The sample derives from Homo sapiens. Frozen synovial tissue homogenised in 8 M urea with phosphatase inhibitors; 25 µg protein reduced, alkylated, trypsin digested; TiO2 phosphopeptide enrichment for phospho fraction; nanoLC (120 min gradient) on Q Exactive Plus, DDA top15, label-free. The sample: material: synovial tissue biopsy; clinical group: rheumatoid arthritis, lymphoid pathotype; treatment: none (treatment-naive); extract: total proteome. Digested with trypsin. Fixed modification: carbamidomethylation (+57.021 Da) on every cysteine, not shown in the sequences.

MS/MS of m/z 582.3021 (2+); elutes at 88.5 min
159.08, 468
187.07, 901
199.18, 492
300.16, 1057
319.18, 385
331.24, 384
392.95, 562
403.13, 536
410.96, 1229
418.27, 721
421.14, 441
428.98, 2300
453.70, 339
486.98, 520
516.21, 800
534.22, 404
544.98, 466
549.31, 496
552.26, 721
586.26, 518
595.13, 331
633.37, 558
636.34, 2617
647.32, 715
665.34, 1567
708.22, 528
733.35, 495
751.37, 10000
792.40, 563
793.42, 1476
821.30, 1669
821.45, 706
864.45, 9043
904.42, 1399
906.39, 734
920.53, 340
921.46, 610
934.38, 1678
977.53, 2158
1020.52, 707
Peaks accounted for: 751.37 [y7+], 864.45 [y8+], 636.34 [y6+], 977.53 [y9+], 300.16 [b3+], 187.07 [b2+], 418.27 [y4+], 549.31 [y5+], 733.35 [y7-H2O+], 159.08 [a2+], 421.14 [DSMS internal], 331.24 [y3+]
Ranking:
#1 DALIDSMSLAK | secure, 99%
Calculated monoisotopic mass: 1162.5904 Da
Precursor mass error: -0.6 ppm
Explained intensity: 56%
Cleavages seen: 7 of 10
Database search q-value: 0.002
Protein match: X-ray repair cross-complementing protein 5 (XRCC5, P13010)
Specificity: one end was not made by the enzyme
Residues the ladder does not order: D1-A2, L9-K11